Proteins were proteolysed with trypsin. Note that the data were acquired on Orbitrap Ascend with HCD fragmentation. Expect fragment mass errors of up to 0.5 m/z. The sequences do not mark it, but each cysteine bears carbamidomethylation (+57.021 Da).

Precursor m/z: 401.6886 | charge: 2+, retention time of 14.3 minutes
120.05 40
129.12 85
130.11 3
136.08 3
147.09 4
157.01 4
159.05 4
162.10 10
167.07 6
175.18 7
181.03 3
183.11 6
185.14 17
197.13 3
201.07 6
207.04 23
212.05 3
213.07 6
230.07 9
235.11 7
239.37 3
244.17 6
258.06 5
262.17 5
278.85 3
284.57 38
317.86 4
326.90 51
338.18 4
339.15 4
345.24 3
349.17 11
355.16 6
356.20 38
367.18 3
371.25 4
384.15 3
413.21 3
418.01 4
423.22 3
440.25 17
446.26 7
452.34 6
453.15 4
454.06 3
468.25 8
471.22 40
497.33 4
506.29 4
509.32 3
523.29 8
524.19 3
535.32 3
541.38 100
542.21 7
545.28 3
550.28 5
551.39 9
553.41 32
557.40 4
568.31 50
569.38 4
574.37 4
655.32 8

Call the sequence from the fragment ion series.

Precursor (2+) at m/z 401.6886: neutral mass 801.363 Da.

Beginning at water plus a proton (19.018), read the y ions from the C-terminus:
y? 185.14: +166.12 = a stretch that the mass alone does not identify
y? 356.20: +171.06 = a gap that could be G + N
y? 471.22: +115.02 = D
y? 568.31: +97.09 = P
y? 655.32: +87.01 = S
From the last y ion to the intact peptide (MH+): 147.05 = F

The steps fix FSPD<gap 171.06><gap 166.12>, where a mass stands for residues that they leave open.

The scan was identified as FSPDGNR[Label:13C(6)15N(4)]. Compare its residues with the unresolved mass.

GN weighs 171.064, for the gap of 171.06.
R[Label:13C(6)15N(4)] weighs 166.109, for the gap of 166.12.
Peptide mass: 801.364 Da (calculated).

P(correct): 0.99
Fragment matches: y1 at 185.14; a2 at 207.04; b2 at 235.11; y5(2+) at 284.57; y3-H2O at 338.18; y3-NH3 at 339.15; y3 at 356.20; y4 at 471.22; y5-H2O at 550.28; y5 at 568.31; y5 iso1 at 569.38; y6 at 655.32